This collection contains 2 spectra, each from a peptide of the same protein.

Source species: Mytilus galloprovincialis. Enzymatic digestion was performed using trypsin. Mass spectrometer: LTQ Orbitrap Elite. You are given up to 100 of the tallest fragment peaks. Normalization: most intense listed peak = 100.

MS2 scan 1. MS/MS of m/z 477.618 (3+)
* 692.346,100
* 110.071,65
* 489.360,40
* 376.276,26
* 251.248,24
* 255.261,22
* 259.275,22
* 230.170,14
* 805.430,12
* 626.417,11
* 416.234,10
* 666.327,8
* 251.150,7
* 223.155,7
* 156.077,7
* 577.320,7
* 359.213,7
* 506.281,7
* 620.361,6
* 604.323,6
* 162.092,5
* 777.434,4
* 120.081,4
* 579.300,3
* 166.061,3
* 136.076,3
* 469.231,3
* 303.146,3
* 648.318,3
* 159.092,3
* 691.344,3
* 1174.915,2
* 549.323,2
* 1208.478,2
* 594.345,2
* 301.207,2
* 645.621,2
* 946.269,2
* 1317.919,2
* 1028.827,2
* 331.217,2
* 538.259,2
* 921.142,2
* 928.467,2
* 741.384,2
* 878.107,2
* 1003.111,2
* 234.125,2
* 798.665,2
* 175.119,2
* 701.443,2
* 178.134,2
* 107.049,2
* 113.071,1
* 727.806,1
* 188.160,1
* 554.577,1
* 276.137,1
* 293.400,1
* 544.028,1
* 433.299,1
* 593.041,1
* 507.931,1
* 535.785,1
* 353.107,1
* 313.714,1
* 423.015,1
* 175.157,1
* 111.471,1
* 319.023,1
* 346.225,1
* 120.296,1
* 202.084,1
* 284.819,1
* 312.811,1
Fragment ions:
376.276  y1 +K[TMT6plex]
489.360  y2 +L
626.417  y3 +H
313.714  y3++
359.213  b1 +[TMT6plex]-E
506.281  b2 +F
577.320  b3 +A
692.346  b4 +D
805.430  b5 +I
331.217  a1
549.323  a3
777.434  a5
223.155  int IH-CO
251.150  int IH
110.071  immonium H
120.081  immonium F
230.170  whole tag
Best hit: [TMT6plex]-EFADIHLK[TMT6plex] - very strong, 99%

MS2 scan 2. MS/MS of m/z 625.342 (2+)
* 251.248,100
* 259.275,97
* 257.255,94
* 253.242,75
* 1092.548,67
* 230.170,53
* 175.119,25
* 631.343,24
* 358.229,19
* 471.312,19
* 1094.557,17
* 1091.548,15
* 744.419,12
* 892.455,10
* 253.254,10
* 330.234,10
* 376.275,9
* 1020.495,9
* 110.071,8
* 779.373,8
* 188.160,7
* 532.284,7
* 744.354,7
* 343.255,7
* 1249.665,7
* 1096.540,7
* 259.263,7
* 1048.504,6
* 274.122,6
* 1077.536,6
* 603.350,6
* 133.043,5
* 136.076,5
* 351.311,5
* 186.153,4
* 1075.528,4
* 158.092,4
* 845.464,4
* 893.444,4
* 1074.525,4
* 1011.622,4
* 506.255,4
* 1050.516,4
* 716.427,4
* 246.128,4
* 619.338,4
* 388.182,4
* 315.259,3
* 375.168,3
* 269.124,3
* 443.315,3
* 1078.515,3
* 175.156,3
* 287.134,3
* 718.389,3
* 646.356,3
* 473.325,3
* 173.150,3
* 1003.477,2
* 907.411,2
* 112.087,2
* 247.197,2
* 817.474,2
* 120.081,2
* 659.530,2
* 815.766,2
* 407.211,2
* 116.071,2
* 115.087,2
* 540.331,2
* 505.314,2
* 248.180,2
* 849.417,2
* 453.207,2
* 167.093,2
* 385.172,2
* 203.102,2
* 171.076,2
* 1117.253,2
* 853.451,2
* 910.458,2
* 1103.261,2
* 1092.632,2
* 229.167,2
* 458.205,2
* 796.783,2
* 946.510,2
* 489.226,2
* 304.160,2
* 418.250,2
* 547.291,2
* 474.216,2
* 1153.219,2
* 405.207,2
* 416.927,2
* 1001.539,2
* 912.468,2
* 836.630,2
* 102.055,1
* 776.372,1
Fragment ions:
175.119  y1 +R
304.160  y2 +E
405.207  y3 +T
506.255  y4 +T
619.338  y5 +I
779.373  y6 +C[Carbamidomethyl]
892.455  y7 +I
358.229  b1 +[TMT6plex]-Q
471.312  b2 +I
631.343  b3 +C[Carbamidomethyl]
744.419  b4 +I
845.464  b5 +T
946.510  b6 +T
158.092  y1-NH3
287.134  y2-NH3
388.182  y3-NH3
489.226  y4-NH3
330.234  a1
443.315  a2
603.350  a3
716.427  a4
817.474  a5
1249.665  precursor
102.055  immonium E
112.087  immonium R-NH3
133.043  immonium C(cam)
230.170  whole tag
Best hit: [TMT6plex]-QIC[Carbamidomethyl]ITTER - very strong, 99%

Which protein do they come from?
Cilia- and flagella-associated protein 43 (MGAL_10B058930, A0A8B6DYY6).